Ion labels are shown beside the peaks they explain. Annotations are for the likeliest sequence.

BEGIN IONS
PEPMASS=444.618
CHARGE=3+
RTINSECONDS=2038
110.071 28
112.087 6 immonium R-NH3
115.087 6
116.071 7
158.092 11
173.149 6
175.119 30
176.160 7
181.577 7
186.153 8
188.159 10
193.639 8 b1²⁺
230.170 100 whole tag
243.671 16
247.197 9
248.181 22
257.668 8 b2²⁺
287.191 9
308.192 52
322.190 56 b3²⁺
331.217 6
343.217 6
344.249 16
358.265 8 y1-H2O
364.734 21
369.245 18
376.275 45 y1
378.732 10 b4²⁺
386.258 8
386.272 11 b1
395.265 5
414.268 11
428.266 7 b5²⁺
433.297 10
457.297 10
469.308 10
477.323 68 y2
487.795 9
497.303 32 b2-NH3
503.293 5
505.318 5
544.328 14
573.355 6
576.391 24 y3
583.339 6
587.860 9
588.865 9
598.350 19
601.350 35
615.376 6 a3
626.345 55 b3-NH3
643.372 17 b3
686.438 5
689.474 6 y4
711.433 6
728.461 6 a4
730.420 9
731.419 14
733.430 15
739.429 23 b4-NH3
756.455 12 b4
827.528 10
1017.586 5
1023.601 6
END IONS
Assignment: (tmt)-RQELVTK(tmt) (99%)
PTMs: a TMT 6/10/11-plex tag on the N-terminus and a TMT 6/10/11-plex tag on K7
Calculated monoisotopic mass: 1330.8338 Da
Protein match: Dolichyl-diphosphooligosaccharide--protein glycosyltransferase subunit 1 (Rpn1, Q91YQ5)

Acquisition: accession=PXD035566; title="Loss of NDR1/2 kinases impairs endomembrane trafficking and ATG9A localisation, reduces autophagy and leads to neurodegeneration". Sample from Mus musculus. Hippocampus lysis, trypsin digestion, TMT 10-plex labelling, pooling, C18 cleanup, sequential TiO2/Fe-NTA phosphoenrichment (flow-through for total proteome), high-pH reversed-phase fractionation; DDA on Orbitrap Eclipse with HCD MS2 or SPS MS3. The sample: strain: C57BL/6J background; material: hippocampus; time: postnatal day 20; extract: total proteome (phospho-enrichment flow-through), high-pH reversed-phase fraction; tmt mix: 5 control and 5 Ndr1/2 double knockout hippocampi; fraction: high-pH fraction 4. The protease here was trypsin. MS instrument: Orbitrap Eclipse | fragmentation: HCD.